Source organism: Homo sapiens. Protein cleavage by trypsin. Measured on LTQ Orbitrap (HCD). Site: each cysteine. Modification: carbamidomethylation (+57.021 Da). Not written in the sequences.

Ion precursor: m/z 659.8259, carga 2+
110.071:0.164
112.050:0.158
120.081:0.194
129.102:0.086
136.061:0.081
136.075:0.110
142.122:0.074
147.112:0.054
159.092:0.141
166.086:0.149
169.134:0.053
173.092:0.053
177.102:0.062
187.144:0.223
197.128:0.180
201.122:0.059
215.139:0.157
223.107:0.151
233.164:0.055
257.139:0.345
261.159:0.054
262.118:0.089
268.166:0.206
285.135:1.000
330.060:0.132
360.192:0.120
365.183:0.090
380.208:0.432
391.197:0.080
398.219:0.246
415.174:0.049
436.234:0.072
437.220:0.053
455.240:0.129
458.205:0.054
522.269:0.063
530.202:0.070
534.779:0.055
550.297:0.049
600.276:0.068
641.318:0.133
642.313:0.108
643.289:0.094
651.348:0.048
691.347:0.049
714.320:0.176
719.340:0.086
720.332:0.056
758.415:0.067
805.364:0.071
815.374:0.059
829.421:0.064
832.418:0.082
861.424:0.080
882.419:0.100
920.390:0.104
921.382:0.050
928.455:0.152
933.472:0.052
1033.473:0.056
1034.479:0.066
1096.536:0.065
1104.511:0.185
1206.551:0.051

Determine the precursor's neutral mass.
1317.637 Da, obtained as 2 × (m/z − 1.00728).

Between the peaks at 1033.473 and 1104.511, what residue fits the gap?
The gap equals 71.038 and corresponds to alanine (A), which has a residue mass of 71.037.

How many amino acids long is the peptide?
12 amino acid residues.

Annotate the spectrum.
166.086 [y1], 223.107 [y2], 391.197 [y4], 805.364 [y7], 920.390 [y8], 1033.473 [y9], 1104.511 [y10], 215.139 [b2], 928.455 [b8], 1096.536 [b10], 197.128 [b2-18], 268.166 [b3-18], 187.144 [a2], 415.174 [internal YHN], 530.202 [internal DYHN], 110.071 [imm H], 120.081 [imm F], 136.075 [imm Y], 1034.479 [y9 M+1]

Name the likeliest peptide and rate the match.
LTALDYHNPAGF
Match confidence: very high
Other candidates: none

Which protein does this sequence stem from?
RNA transcription, translation and transport factor protein (RTRAF, Q9Y224), residues 6 to 17.

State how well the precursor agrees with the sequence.
The calculated m/z is 659.8250, so the error is +1.4 ppm.

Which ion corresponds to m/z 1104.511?
Peak m/z 1104.511 -> y10: the last 10 residues (ALDYHNPAGF), charge 1+.